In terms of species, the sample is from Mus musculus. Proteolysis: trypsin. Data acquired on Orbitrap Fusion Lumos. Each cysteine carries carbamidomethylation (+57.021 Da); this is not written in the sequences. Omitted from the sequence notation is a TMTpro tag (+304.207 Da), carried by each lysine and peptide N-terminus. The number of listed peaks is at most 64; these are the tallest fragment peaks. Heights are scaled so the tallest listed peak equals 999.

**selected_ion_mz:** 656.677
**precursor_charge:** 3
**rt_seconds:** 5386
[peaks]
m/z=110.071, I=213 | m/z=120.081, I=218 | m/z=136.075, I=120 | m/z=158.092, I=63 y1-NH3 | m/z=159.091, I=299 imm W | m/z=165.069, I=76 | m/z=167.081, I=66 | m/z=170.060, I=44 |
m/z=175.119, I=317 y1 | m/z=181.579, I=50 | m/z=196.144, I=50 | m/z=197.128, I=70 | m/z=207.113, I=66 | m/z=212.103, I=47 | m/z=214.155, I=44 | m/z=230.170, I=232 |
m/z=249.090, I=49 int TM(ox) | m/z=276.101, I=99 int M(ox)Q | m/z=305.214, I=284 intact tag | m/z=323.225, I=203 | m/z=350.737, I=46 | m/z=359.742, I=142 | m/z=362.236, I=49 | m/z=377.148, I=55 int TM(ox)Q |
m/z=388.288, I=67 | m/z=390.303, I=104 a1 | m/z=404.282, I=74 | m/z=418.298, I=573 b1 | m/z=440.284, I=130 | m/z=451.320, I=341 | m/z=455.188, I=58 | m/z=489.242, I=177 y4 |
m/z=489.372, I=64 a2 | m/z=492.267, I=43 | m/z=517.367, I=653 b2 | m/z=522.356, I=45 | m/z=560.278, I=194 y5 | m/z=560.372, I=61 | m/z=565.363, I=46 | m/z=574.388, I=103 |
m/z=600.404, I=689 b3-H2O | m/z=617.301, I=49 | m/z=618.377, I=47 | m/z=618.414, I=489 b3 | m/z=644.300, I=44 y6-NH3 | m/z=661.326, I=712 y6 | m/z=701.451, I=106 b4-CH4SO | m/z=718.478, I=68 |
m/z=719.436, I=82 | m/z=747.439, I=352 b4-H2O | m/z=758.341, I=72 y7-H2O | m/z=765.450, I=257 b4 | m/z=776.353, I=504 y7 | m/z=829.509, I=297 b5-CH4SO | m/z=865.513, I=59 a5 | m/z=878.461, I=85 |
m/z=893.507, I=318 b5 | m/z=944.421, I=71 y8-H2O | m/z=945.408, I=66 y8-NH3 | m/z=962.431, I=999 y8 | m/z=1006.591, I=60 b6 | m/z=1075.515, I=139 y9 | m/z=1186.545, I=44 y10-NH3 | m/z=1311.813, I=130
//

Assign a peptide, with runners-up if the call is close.
LVTM(ox)QIWDTAGQER
Confidence: high
Also possible: -

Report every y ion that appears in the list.
y1, y4, y5, y6, y7, y8 and y9.